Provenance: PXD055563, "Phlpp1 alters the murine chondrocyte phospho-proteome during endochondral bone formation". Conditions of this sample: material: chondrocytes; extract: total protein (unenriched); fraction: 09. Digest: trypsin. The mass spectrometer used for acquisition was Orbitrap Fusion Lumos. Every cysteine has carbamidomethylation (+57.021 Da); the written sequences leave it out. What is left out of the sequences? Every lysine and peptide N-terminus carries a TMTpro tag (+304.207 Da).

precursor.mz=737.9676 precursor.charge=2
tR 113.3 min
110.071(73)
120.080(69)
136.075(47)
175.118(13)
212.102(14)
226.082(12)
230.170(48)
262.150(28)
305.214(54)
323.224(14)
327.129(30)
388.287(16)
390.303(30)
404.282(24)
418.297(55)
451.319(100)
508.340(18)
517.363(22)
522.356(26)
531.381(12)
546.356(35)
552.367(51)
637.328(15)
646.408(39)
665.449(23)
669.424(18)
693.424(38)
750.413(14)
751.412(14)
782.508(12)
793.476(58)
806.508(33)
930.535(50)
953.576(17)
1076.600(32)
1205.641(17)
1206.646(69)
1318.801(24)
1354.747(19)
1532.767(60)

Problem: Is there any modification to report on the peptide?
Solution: Modifications to report: none.

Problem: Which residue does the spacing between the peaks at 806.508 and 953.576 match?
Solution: The difference is 147.068, which corresponds to phenylalanine (F), residue mass 147.068.

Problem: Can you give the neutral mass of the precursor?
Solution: 1473.921 Da = 2 × (m/z − 1.00728).

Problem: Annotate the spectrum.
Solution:
451.319  y1 +K
522.356  y2 +A
669.424  y3 +F
782.508  y4 +L
418.297  b1 +L
546.356  b2 +Q
693.424  b3 +F
806.508  b4 +L
953.576  b5 +F
390.303  a1
120.080  immonium F
305.214  intact tag

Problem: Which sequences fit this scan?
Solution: LQFLFAK - confident